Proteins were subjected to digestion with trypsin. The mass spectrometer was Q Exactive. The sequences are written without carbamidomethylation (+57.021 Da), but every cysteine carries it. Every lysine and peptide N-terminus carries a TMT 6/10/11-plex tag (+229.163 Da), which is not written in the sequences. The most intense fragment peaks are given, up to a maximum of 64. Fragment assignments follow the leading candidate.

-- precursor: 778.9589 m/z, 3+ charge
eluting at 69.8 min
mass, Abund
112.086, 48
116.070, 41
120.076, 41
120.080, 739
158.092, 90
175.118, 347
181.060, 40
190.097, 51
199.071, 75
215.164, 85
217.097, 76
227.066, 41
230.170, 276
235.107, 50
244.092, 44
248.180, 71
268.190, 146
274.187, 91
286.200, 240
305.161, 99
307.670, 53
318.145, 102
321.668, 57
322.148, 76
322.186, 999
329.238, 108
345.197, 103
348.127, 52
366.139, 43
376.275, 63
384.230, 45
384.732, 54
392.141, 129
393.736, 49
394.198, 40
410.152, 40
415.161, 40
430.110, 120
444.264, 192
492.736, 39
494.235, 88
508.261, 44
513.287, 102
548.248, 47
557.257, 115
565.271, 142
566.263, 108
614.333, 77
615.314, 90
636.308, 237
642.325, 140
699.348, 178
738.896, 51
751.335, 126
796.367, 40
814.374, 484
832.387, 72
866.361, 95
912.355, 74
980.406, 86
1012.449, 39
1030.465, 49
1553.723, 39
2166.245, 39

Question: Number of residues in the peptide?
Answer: A total of 18 residues.

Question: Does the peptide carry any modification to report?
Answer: Yes, list phosphorylation on S3 and phosphorylation on S8.

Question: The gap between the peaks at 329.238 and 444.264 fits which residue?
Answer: A difference of 115.026 is observed; it matches aspartate (D), residue mass 115.027.

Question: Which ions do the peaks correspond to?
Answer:
  322.186 y2
  120.080 immonium F
  814.374 b6-H3PO4
  175.118 y1
  230.170 intact tag
  636.308 y6
  444.264 b2
  699.348 b5-H3PO4
  565.271 y5
  642.325 b4-H3PO4
  751.335 y7
  329.238 b1
  513.287 b3-H3PO4
  305.161 y2-NH3
  866.361 y8
  158.092 y1-NH3
  494.235 y4
  980.406 y9
  912.355 b6
  112.086 immonium R-NH3
  548.248 y5-NH3
  244.092 int. EN

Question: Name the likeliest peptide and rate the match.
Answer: VDS(ph)EGDFS(ph)ENDDAAGDFR (very strong)

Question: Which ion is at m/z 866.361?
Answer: The identity of the m/z 866.361 peak is y8: the last 8 residues (DDAAGDFR), charge 1+.

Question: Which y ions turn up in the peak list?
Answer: y1, y2, y4, y5, y6, y7, y8 and y9.

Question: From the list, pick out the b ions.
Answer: b1, b2 and b6.

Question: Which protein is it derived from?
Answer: A-kinase anchor protein 8 (AKAP8, O43823), residues 321 to 338.